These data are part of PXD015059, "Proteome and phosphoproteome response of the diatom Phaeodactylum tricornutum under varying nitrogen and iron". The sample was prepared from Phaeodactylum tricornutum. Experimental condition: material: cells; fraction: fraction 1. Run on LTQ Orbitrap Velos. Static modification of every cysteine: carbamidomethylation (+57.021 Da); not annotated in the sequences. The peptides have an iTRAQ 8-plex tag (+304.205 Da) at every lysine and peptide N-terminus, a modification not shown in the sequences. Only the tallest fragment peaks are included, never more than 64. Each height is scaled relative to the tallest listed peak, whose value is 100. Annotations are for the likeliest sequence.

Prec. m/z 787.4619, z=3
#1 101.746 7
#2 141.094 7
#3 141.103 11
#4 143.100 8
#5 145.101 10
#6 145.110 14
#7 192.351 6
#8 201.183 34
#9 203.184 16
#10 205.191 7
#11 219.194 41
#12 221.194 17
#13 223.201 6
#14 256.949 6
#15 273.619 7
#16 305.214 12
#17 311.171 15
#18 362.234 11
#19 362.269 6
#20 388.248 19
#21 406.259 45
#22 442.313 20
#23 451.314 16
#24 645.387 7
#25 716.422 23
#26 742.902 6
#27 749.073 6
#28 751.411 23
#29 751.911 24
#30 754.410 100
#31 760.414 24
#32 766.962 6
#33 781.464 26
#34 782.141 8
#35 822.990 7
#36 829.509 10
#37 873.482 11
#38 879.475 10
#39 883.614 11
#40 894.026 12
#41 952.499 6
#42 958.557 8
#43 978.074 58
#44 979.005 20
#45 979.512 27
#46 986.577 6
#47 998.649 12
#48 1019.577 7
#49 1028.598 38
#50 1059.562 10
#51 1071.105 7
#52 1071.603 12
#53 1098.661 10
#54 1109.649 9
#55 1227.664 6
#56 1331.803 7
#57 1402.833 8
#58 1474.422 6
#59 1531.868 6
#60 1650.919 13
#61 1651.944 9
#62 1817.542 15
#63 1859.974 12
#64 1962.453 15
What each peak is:
451.314,y1 +K
883.614,y2 +K
442.313,y2²⁺
998.649,y3 +D
1331.803,y6 +SFV
1402.833,y7 +A
1531.868,y8 +E
822.990,y9²⁺ +I
894.026,y11²⁺ +AA
978.074,y13²⁺ +PA
406.259,b1 +T
645.387,b4 +PAA
716.422,b5 +A
829.509,b6 +I
958.557,b7 +E
781.464,prec-H2O³⁺
311.171,PAAA internal
305.214,intact tag
First choice: TPAAAIEASFVDKK
How sure: high
Monoisotopic mass: 2359.3879 Da | Intensity explained: 31% | Cleavages seen: 10 of 13